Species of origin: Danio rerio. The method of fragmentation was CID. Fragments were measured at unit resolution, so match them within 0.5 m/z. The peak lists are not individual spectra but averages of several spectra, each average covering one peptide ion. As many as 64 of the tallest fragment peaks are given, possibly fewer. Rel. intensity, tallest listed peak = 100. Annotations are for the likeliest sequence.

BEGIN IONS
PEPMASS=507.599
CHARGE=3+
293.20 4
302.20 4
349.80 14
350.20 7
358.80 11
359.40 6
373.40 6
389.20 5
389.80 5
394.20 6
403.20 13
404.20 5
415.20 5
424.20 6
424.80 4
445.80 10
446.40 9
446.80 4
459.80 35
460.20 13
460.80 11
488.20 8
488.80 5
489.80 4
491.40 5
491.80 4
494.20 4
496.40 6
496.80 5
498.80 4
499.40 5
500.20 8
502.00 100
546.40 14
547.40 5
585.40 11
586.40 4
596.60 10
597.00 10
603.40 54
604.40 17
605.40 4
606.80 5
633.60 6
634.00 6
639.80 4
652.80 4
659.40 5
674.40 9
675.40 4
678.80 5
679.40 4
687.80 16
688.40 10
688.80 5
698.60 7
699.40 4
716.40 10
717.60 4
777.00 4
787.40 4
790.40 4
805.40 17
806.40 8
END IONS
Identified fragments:
502.00: precursor-H2O 3+
603.40: y6
459.80: b8 2+
805.40: b7
604.40: y6 13C
687.80: b13 2+
349.80: y7-H2O 2+
546.40: y5
403.20: b7 2+
460.20: b4
585.40: y6-H2O
358.80: y7 2+
716.40: y7
674.40: b6
806.40: b7 13C
547.40: y5 13C
675.40: b6 13C
717.60: y7 13C
ID: MKAEDVMIGTQVAK (99%)
Modified residues: none | Calculated monoisotopic mass: 1519.7738 Da | Share of listed intensity explained: 58% | Order not fixed by the main ion series: M1-E4, D5-V6, T10-A13